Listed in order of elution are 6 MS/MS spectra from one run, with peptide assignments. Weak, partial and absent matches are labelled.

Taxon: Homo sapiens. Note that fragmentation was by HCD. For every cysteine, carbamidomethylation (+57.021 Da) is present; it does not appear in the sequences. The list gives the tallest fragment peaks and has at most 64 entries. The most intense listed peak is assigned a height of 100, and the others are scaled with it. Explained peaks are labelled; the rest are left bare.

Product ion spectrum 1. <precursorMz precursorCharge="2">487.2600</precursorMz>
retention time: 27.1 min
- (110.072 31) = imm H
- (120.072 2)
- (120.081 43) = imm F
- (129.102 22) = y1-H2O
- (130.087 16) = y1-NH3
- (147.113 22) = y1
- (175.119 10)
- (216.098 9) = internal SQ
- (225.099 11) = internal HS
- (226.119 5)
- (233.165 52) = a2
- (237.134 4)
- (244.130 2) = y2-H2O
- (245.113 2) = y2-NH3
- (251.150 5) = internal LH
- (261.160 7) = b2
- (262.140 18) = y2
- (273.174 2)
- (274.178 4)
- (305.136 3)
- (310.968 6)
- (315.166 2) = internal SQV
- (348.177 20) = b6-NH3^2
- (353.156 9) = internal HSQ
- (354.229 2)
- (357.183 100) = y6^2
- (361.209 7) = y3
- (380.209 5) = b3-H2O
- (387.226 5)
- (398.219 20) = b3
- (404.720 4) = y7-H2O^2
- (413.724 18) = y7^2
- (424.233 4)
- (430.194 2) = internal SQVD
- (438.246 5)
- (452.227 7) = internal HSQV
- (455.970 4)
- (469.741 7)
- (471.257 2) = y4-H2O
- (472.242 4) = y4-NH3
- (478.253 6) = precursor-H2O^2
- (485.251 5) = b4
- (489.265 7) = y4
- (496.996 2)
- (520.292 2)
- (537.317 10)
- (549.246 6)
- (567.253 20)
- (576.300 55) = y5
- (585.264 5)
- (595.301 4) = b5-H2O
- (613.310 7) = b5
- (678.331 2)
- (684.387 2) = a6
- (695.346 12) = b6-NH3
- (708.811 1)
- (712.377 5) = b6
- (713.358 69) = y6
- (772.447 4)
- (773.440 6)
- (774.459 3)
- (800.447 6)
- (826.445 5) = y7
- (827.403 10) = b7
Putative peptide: FLHSQVDK
Match confidence: almost certain
Share of listed intensity explained: 83%
Backbone bonds with an ion: 7 of 7
Species: Homo sapiens

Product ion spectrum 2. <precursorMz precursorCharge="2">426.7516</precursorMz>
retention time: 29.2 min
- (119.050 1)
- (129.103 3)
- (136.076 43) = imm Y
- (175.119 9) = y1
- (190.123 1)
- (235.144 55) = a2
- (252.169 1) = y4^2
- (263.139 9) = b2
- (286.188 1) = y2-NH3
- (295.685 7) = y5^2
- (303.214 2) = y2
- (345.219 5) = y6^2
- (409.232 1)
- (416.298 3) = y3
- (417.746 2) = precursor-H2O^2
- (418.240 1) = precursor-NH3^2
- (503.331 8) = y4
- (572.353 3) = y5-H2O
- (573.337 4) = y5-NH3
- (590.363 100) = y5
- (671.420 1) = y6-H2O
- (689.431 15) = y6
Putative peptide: YVSSLKR
Match confidence: almost certain
Share of listed intensity explained: 98%
Backbone bonds with an ion: 6 of 6
Species: Homo sapiens

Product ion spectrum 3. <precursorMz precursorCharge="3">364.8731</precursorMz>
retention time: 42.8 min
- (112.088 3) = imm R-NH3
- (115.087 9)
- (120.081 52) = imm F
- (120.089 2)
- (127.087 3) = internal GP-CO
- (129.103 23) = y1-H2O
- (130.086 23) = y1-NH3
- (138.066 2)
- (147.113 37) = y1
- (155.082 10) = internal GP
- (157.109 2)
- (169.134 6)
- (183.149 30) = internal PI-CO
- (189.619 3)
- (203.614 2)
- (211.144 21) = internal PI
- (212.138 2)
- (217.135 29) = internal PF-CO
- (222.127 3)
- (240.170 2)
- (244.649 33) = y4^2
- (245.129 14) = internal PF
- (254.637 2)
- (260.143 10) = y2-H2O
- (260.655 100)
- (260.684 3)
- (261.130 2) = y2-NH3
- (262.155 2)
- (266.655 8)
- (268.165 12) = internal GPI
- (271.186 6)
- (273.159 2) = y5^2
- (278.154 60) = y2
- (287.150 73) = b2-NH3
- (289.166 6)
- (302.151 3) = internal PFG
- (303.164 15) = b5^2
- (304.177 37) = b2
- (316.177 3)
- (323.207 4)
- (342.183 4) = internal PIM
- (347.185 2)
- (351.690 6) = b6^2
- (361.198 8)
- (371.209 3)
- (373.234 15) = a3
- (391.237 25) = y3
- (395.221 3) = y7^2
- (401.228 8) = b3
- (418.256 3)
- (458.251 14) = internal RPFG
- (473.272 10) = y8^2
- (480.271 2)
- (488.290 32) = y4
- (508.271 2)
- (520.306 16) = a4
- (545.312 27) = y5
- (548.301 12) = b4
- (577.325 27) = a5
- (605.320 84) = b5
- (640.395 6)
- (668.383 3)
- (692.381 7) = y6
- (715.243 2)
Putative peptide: FRPFGPIMK
Match confidence: more likely than not
Competing matches: FRPFGPLMK (less likely)

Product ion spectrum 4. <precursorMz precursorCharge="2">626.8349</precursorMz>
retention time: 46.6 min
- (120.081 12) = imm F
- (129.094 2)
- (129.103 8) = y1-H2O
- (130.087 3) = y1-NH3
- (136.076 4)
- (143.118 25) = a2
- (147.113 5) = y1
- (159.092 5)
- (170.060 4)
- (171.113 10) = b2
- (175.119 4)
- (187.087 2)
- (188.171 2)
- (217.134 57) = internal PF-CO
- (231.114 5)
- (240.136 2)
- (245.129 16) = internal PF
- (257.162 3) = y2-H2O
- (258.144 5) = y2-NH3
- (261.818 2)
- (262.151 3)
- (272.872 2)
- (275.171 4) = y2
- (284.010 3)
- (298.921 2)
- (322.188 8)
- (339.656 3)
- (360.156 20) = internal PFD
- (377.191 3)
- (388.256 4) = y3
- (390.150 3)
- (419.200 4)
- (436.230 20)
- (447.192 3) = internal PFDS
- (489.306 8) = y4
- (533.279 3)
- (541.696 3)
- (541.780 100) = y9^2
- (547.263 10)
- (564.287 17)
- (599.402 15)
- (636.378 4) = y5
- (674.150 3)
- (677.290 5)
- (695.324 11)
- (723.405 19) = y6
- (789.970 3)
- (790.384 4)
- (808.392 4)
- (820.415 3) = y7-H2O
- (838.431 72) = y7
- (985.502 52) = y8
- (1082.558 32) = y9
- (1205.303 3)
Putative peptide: AVPFDSFTLQK
Match confidence: almost certain
Share of listed intensity explained: 74%
Backbone bonds with an ion: 9 of 10
Species: Homo sapiens

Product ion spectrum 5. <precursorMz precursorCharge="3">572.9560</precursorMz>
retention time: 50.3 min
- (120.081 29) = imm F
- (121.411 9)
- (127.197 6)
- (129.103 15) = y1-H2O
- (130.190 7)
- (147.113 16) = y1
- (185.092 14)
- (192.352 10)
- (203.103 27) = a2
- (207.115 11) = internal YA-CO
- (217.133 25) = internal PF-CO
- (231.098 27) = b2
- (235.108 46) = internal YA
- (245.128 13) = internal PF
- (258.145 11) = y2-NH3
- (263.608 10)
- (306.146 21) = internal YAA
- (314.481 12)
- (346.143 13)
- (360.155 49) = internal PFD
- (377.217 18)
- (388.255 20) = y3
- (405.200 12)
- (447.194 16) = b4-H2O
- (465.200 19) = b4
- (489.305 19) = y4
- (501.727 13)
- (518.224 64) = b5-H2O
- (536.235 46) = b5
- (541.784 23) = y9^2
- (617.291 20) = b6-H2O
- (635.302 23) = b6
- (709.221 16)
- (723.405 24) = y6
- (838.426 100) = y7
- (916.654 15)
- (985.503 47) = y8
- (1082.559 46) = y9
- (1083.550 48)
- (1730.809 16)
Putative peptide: TEYAAVPFDSFTLQK
Match confidence: almost certain
Share of listed intensity explained: 77%
Backbone bonds with an ion: 10 of 14
Species: Homo sapiens

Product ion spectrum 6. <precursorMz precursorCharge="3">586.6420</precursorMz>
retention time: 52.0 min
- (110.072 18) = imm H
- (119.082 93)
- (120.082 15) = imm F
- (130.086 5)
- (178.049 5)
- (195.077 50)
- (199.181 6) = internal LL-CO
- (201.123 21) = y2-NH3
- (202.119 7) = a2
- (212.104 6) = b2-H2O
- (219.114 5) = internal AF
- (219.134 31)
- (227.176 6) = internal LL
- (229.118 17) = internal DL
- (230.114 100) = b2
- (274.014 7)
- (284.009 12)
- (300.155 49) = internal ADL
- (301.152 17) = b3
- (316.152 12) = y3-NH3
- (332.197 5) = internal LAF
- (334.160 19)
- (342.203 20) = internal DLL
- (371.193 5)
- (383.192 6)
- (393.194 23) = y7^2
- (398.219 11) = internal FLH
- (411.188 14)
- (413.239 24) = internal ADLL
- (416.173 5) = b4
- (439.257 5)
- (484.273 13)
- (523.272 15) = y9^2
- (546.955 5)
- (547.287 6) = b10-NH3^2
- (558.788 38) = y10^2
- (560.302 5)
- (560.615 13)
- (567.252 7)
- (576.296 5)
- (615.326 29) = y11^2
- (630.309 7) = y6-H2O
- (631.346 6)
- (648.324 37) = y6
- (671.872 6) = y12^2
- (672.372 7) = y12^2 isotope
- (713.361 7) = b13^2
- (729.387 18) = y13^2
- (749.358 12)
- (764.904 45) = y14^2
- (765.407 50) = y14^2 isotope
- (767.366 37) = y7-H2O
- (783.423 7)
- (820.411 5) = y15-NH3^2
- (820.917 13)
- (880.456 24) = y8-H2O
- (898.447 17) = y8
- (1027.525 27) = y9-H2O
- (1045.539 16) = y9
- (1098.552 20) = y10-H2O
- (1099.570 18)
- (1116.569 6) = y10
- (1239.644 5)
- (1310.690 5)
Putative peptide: TQADLLAFLHSQ[Deamidated]VDKA
Match confidence: almost certain
Share of listed intensity explained: 68%
Backbone bonds with an ion: 10 of 15
Species: Homo sapiens